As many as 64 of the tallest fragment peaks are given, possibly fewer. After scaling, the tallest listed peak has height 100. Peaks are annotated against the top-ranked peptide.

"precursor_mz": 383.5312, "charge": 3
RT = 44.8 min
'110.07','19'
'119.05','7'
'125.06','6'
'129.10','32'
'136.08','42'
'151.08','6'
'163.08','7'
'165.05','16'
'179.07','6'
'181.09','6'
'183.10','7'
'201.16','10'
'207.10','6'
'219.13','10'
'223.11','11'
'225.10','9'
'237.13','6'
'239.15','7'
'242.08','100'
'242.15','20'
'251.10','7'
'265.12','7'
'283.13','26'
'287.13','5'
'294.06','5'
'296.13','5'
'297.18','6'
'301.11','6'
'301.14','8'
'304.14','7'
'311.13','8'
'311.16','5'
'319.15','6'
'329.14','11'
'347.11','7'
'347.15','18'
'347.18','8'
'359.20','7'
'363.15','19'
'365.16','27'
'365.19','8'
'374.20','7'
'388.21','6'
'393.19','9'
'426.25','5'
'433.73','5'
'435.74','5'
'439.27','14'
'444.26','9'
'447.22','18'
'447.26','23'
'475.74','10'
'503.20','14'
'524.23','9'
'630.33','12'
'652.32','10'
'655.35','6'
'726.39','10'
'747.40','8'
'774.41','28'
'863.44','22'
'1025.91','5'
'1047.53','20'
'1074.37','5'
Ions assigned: 110.07 is imm(H); 136.08 is imm(Y); 265.12 is y2-H2O; 283.13 is y2; 296.13 is int SHA; 304.14 is b6-H2O++; 393.19 is int PSHA; 433.73 is b8++; 444.26 is int AMKI; 475.74 is y8++; 524.23 is int PSHAM; 652.32 is int PSHAMK; 655.35 is y5; 726.39 is y6; 863.44 is y7; 1047.53 is y9
Proposed peptides:
* TPSHAMKITY, probability 0.99
Modified residues: none
Error: +1.9 ppm
Intensity explained: 27%
Bond coverage: 6 of 9
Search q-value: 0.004
Protein: U2 small nuclear ribonucleoprotein B'' (SNRPB2, P08579)
Taxon: Homo sapiens
Precursor neutral mass: 1147.572 Da

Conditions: Sample source (organism): Homo sapiens. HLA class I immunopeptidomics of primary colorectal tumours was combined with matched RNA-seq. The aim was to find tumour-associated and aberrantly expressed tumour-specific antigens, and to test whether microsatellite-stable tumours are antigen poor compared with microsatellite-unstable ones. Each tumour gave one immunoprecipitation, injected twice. Sample conditions: material: primary tumor tissue (sigmoid colon); clinical group: colon adenocarcinoma; extract: HLA class I peptides (W6/32 immunoprecipitation). The peptides were analyzed without enzymatic digestion. Which instrument? Orbitrap Ascend.